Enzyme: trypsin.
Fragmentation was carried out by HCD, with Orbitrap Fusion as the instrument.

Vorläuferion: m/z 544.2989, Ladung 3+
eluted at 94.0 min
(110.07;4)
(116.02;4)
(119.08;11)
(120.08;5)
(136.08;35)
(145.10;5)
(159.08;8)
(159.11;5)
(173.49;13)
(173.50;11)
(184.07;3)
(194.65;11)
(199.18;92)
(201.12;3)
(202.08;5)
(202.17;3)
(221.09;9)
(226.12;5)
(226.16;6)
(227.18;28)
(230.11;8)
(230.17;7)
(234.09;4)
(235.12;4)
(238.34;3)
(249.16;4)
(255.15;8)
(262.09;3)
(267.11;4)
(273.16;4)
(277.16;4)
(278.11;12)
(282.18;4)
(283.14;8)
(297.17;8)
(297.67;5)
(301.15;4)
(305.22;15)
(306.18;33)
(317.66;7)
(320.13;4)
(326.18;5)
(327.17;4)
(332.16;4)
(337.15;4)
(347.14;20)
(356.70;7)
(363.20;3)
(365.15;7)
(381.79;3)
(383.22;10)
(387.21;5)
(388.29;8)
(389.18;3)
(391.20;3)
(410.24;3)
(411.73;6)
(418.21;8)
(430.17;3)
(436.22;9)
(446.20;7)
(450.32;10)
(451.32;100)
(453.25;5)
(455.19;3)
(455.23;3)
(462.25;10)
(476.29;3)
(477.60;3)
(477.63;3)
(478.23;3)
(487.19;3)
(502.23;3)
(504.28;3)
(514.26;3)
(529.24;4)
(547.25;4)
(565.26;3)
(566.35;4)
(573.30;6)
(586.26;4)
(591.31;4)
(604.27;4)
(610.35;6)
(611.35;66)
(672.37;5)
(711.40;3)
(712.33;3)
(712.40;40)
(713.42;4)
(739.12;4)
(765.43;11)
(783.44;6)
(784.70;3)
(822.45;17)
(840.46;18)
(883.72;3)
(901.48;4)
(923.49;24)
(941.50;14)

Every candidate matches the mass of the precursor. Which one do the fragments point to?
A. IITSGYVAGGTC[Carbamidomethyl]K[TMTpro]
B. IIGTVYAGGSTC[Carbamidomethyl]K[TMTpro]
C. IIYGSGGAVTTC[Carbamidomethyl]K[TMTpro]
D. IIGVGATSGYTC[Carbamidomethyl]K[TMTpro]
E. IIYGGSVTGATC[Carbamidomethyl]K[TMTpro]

E, IIYGGSVTGATC[Carbamidomethyl]K[TMTpro]. b and y ions matched in the spectrum: 7 for A, 7 for B, 8 for C, 7 for D and 12 for E.

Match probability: 0.99
Peaks accounted for: 136.08: Imm-Y, 159.08: int. TG, 184.07: int. GGS-H2O, 199.18: a(2), 201.12: int. VT, 202.08: int. GGS, 221.09: int. YG, 226.16: y(1) 2+, 227.18: b(2), 230.11: int. TGA, 234.09: int. TC[Carbamidomethyl]-CO, 249.16: int. IY-CO, 262.09: int. TC[Carbamidomethyl], 277.16: int. IY, 278.11: int. YGG, 297.67: y(2)-NH3 2+, 301.15: int. GGSV, 305.22: intact tag, 306.18: y(2) 2+, 356.70: y(3) 2+, 365.15: int. YGGS, 383.22: y(4)-H2O 2+, 391.20: int. IYGG, 411.73: y(5)-H2O 2+, 451.32: y(1), 462.25: y(6)-H2O 2+, 476.29: a(5), 504.28: b(5), 573.30: b(6)-H2O, 591.31: b(6), 611.35: y(2), 672.37: b(7)-H2O, 712.40: y(3), 765.43: y(4)-H2O, 783.44: y(4), 822.45: y(5)-H2O, 840.46: y(5), 901.48: b(10)-H2O, 923.49: y(6)-H2O, 941.50: y(6)